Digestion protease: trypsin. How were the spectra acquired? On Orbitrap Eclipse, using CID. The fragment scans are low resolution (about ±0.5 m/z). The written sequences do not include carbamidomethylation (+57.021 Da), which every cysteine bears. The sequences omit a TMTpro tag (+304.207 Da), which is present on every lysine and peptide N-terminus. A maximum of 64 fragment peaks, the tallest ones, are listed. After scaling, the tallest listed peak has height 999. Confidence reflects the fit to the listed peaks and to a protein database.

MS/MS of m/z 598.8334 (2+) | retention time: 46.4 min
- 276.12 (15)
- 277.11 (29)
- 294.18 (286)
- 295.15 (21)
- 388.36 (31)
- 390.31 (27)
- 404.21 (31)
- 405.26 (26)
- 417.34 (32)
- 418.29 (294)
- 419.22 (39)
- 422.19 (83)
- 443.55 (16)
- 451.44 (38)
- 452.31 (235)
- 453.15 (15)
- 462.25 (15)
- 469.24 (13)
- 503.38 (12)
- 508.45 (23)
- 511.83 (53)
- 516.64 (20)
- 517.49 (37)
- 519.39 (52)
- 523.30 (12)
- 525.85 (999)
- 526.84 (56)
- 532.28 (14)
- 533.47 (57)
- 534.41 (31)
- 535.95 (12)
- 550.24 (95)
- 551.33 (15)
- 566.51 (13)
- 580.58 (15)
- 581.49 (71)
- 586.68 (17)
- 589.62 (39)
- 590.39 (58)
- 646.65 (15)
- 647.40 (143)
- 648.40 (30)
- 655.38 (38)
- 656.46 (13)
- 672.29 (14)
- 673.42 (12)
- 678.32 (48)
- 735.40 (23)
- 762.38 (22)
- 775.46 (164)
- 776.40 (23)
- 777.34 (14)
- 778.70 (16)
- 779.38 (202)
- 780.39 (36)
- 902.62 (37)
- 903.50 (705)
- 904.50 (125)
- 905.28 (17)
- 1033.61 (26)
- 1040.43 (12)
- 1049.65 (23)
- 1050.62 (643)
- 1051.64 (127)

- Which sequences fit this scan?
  {"ITQQQFQ": "99%"}

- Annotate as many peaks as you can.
  y_2-17 277.11
y_2 294.18
a_1 390.31
y_3-18 404.21
b_1 418.29
b_1 iso1 419.22
y_3 422.19
b_2 519.39
y_4 550.24
y_4 iso1 551.33
b_3 647.40
b_3 iso1 648.40
y_5 678.32
y_6-17 762.38
b_4 775.46
b_4 iso1 776.40
y_6 779.38
y_6 iso1 780.39
b_5 903.50
b_5 iso1 904.50
b_6-17 1033.61
b_6 1050.62
b_6 iso1 1051.64

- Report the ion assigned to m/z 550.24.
  Assignment for m/z 550.24: y_4, i.e. the last 4 residues (QQFQ), charge 1+.

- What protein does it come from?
  Recoverin (RCVRN, P35243), residues 44 to 50.